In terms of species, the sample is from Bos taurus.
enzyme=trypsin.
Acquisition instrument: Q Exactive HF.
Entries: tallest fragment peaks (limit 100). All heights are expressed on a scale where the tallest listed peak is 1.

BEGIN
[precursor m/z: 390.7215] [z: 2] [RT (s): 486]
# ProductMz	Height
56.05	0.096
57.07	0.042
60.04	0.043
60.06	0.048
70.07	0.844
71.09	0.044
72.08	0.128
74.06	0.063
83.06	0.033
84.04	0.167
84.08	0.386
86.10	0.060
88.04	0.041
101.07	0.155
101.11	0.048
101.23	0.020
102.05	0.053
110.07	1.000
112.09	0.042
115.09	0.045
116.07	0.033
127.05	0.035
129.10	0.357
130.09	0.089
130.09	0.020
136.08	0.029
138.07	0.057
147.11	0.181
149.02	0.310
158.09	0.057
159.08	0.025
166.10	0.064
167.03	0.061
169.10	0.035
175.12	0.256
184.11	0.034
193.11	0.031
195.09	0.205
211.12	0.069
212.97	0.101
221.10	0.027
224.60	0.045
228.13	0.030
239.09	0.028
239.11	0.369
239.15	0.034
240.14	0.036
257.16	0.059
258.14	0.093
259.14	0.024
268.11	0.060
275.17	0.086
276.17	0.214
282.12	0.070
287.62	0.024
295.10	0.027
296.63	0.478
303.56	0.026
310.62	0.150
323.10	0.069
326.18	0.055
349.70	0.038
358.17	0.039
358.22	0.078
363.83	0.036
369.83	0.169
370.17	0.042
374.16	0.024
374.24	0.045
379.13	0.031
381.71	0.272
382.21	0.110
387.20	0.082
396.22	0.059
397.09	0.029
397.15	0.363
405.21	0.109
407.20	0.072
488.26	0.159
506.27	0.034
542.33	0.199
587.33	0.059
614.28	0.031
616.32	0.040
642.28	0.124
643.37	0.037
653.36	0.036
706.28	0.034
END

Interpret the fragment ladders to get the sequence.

Precursor neutral mass is 779.428 Da (m/z 390.7215, charge state 2+).

Here is the y series, read from the C-terminus and starting from water plus a proton (19.018):
y1 147.11: +128.09 = K
y2 275.17: +128.06 = Q
y3 374.24: +99.07 = V
y5 542.33: +168.09 = tentatively A + P, order unknown
y6 643.37: +101.04 = T
Whole peptide (MH+) minus the last y ion: 137.07 = H

b series, read from the N-terminus, starting from a proton (1.007):
b2 239.11: +238.10 = tentatively H + T, order unknown
b4 407.20: +168.09 = tentatively A + P, order unknown
b5 506.27: +99.07 = V
Subtracting water and the last b ion from MH+: 256.16 = tentatively K + Q, order unknown

What the steps support is HT(168.09 Da)VQK; they leave the rest open.

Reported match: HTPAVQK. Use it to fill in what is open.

Gap 168.09 -> PA (168.090)
Its calculated mass is 779.429 Da, and the precursor gives 779.428.

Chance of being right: 0.95
What each peak is: 147.11 y1; 275.17 y2; 374.24 y3; 542.33 y5; 643.37 y6; 239.11 b2; 407.20 b4; 506.27 b5; 129.10 y1-18; 130.09 y1-17; 257.16 y2-18; 258.14 y2-17; 221.10 b2-18; 488.26 b5-18; 616.32 b6-18; 211.12 a2; 381.71 parent-18^2; 382.21 parent-17^2; 396.22 int(PAVQ); 70.07 imm(P); 72.08 imm(V); 74.06 imm(T); 84.04 imm(Q-17); 84.08 imm(K-17); 101.07 imm(Q); 101.11 imm(K); 110.07 imm(H)